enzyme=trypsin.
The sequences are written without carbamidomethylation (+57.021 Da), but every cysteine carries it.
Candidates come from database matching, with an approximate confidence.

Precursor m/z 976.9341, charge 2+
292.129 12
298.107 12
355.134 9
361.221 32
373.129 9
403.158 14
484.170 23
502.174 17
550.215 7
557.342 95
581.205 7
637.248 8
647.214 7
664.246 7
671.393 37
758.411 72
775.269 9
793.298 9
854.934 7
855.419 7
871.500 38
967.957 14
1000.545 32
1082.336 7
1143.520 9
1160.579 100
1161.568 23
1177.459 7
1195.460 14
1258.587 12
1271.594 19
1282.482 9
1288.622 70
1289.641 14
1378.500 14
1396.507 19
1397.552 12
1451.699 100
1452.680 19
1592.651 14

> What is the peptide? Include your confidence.
1. EDAGEYQCEISNPVSVR	0.99

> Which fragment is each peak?
292.129,internal YQ
298.107,b3-H2O
361.221,y3
373.129,b4
484.170,b5-H2O
502.174,b5
557.342,y5
581.205,internal EYQC
671.393,y6
758.411,y7
793.298,b7
871.500,y8
1000.545,y9
1160.579,y10
1177.459,b10-H2O
1195.460,b10
1271.594,y11-NH3
1282.482,b11
1288.622,y11
1378.500,b12-H2O
1396.507,b12
1451.699,y12
1592.651,b14

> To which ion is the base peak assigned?
m/z 1160.579 = y10; the last 10 residues (CEISNPVSVR), charge 1+.

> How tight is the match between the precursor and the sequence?
From the calculated m/z, 976.9364, an error of -2.3 ppm follows.